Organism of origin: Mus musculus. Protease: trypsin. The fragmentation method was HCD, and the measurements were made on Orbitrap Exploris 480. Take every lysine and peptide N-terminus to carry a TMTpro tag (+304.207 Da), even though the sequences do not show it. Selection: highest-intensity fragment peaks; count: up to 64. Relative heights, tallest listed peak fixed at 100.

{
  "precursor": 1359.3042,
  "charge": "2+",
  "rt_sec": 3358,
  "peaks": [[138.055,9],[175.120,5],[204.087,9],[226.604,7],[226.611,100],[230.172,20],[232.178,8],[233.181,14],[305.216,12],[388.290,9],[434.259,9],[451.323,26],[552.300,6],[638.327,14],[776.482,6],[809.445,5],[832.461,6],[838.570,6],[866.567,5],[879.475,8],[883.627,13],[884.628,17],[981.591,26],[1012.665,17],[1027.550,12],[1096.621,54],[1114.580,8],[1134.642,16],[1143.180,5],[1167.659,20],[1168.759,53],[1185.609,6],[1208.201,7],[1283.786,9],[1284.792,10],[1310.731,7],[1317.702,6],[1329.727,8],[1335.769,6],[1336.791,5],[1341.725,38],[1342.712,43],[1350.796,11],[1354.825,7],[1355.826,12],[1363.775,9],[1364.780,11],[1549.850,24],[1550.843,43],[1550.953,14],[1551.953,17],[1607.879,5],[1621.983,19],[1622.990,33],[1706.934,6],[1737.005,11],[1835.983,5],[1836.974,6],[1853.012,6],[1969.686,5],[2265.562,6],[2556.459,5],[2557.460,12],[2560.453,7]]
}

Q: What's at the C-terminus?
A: It is lysine (K).

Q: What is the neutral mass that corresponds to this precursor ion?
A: It is 2716.594 Da, since (m/z − 1.00728) × 2 gives that value.

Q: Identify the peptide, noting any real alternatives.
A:
1. EKDDAPVADGVEKK [confident]

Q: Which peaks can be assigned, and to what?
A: {"b4": 1096.62, "y5": 1168.76, "b9 13C": 1550.84, "y10 13C": 1622.99, "b3": 981.59, "y1": 451.32, "b9": 1549.85, "b5": 1167.66, "y10": 1621.98, "y3": 1012.67, "y9 13C": 1551.95, "y9": 1550.95, "y2": 883.63, "whole tag": 305.22, "b7 13C": 1364.78, "precursor-NH3^2": 1350.80, "y11": 1737.01, "y6 13C": 1284.79, "y6": 1283.79, "b7": 1363.78, "b1": 434.26, "y7": 1354.83, "a2": 838.57, "b2": 866.57}